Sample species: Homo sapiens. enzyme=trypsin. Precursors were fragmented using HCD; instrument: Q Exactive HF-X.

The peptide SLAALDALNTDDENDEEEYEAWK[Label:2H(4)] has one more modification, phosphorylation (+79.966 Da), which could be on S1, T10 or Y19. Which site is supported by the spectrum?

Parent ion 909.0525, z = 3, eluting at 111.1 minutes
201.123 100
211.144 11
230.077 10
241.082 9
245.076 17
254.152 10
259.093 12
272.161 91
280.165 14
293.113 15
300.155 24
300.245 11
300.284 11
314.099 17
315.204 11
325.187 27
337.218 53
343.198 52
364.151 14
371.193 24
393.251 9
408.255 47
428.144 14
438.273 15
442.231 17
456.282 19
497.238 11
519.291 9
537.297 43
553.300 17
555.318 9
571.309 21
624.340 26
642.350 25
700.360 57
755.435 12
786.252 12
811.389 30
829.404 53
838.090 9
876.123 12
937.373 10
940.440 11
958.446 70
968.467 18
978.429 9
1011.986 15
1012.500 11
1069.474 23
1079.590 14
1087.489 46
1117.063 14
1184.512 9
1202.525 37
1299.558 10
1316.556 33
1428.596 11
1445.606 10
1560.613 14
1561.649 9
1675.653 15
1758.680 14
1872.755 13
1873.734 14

The modification sits at T10, so the peptide is SLAALDALNT[Phospho]DDENDEEEYEAWK[Label:2H(4)]. A modification at T10 accounts for b2 at 201.123, b3 at 272.161 and b4 at 343.198, whereas one at S1 does not. It is T10, and not Y19, that fits y5 at 700.360, y6 at 829.404 and y7 at 958.446.

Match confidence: very high
Assignments:
m/z 337.218: y2
m/z 408.255: y3
m/z 537.297: y4
m/z 700.360: y5
m/z 829.404: y6
m/z 958.446: y7
m/z 1087.489: y8
m/z 1202.525: y9
m/z 1316.556: y10
m/z 1445.606: y11
m/z 1675.653: y13
m/z 201.123: b2
m/z 272.161: b3
m/z 343.198: b4
m/z 456.282: b5
m/z 571.309: b6
m/z 642.350: b7
m/z 755.435: b8
m/z 519.291: y4-H2O
m/z 811.389: y6-H2O
m/z 940.440: y7-H2O
m/z 1069.474: y8-H2O
m/z 1184.512: y9-H2O
m/z 1758.680: y14-H3PO4
m/z 254.152: b3-H2O
m/z 325.187: b4-H2O
m/z 438.273: b5-H2O
m/z 553.300: b6-H2O
m/z 624.340: b7-H2O
m/z 315.204: a4
m/z 230.077: int ND
m/z 241.082: int EE-H2O
m/z 245.076: int DE
m/z 259.093: int EE
m/z 293.113: int EY
m/z 300.155: int ALD
m/z 364.151: int YEA
m/z 371.193: int AALD